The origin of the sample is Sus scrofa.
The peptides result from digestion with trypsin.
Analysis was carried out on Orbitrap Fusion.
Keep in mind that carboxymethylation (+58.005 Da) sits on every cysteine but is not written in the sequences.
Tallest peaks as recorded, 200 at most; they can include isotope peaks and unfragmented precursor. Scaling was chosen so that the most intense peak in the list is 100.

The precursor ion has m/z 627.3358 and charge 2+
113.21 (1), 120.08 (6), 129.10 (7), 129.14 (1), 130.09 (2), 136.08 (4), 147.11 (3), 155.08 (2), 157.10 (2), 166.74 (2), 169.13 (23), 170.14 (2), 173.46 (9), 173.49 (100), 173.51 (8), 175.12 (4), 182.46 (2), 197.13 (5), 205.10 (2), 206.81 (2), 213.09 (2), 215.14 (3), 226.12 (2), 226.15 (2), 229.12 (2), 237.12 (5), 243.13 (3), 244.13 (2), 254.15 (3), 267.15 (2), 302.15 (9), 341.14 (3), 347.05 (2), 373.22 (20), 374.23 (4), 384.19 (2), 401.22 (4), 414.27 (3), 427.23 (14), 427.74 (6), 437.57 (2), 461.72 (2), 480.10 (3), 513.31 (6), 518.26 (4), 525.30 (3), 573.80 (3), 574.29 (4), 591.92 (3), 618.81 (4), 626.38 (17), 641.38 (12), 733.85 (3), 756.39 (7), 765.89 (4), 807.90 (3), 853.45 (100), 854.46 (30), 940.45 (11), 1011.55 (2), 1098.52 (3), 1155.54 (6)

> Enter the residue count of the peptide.
The peptide has 12 residues.

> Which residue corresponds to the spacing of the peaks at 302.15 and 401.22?
The peaks are 99.07 apart, matching valine (V) with residue mass 99.07.

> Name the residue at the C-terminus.
Arginine, R.

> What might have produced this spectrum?
FGPVPDQPAGLR
Assignment confidence: 99%

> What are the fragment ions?
175.12 → y1
513.31 → y5
641.38 → y6
756.39 → y7
853.45 → y8
427.23 → y8^2+
525.30 → y10^2+
205.10 → b2
302.15 → b3
401.22 → b4
373.22 → a4
226.12 → int PAG
254.15 → int GPV
341.14 → int PDQ
120.08 → immonium F
374.23 → a4 M+1
854.46 → y8 M+1

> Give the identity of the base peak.
The peak at m/z 853.45 is y8: the last 8 residues (PDQPAGLR), charge 1+.